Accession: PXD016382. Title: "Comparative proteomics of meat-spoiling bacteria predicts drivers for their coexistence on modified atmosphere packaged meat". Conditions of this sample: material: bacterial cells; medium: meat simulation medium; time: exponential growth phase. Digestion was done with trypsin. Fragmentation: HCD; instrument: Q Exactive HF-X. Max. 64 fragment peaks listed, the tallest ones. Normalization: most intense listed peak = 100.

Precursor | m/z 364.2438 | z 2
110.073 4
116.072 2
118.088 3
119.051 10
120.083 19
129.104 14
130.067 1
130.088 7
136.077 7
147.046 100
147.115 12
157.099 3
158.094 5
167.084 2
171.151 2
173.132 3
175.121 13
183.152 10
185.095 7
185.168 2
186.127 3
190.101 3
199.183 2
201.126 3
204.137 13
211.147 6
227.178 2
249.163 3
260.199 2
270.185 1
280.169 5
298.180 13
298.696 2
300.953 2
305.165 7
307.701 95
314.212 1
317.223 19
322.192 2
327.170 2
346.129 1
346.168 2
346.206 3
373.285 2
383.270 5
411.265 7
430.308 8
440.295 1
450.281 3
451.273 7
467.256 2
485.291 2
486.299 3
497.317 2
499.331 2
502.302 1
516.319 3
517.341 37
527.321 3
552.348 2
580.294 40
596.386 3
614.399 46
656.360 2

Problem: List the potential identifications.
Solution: LPSILGK (confidence 99%)

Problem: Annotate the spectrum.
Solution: 147.115 [y1] | 204.137 [y2] | 317.223 [y3] | 430.308 [y4] | 517.341 [y5] | 614.399 [y6] | 307.701 [y6 2+] | 211.147 [b2] | 298.180 [b3] | 411.265 [b4] | 129.104 [y1-H2O] | 130.088 [y1-NH3] | 186.127 [y2-H2O] | 499.331 [y5-H2O] | 596.386 [y6-H2O] | 298.696 [y6-H2O 2+] | 280.169 [b3-H2O] | 183.152 [a2] | 270.185 [a3] | 383.270 [a4] | 157.099 [internal-PS-CO] | 167.084 [internal-PS-H2O] | 173.132 [internal-SI-CO] | 185.095 [internal-PS] | 199.183 [internal-IL-CO] | 201.126 [internal-SI] | 227.178 [internal-IL] | 314.212 [internal-SIL]

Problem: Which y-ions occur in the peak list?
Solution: y1, y2, y3, y4, y5 and y6.